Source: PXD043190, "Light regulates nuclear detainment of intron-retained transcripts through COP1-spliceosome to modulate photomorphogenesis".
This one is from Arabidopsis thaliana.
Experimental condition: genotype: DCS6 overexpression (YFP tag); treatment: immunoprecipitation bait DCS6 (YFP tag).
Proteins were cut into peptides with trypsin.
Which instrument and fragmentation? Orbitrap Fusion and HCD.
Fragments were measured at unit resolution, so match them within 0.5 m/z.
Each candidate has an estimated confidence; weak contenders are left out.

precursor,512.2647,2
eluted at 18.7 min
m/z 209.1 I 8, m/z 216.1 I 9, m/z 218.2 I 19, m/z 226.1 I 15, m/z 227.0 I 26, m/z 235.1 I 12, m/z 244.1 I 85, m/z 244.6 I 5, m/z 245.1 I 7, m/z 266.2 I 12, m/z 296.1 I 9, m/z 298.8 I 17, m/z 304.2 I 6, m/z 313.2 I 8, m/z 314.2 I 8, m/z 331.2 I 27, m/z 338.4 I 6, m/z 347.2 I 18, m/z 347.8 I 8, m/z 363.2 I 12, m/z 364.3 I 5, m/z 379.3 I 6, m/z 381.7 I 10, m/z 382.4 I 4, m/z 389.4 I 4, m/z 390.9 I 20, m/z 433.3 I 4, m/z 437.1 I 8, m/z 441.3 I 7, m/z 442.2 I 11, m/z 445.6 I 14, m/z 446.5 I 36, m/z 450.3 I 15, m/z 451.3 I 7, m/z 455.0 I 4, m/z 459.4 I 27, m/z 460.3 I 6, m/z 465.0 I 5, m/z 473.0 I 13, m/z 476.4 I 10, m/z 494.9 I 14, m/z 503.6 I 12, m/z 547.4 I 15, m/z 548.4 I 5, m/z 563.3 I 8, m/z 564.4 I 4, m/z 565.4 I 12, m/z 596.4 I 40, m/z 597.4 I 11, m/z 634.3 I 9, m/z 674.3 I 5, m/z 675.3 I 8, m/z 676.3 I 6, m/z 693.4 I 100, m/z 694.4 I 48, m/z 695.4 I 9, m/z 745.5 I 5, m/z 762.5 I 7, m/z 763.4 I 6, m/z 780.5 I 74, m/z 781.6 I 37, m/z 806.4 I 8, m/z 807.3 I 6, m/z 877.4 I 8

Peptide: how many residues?
Residue count: 9.

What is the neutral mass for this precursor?
From (m/z − 1.00728) × 2 we get 1022.515 Da.

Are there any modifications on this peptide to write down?
No reportable modification.

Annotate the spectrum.
- y2 +AK, 218.2
- y4 +QL, 459.4
- y5 +H, 596.4
- y5^2, 298.8
- y6 +P, 693.4
- y7 +S, 780.5
- y7^2, 390.9
- y8^2 +Q, 455.0
- b2 +DQ, 244.1
- b7, 806.4
- b8 +A, 877.4
- y4-H2O, 441.3
- y7-H2O, 762.5
- b2-H2O, 226.1
- b2-NH3, 227.0
- b3-H2O, 313.2
- b3-NH3, 314.2
- b6-H2O, 675.3
- a2, 216.1
- y3 or b3, 331.2
- y6^2 or b6^2, 347.2
- prec-H2O^2, 503.6
- y4+i, 460.3
- y5+i, 597.4
- y6+i, 694.4
- y7+i, 781.6

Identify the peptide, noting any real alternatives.
DQSPHQLAK
Confidence: high

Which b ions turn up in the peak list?
b2, b7 and b8.

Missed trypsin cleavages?
No missed sites.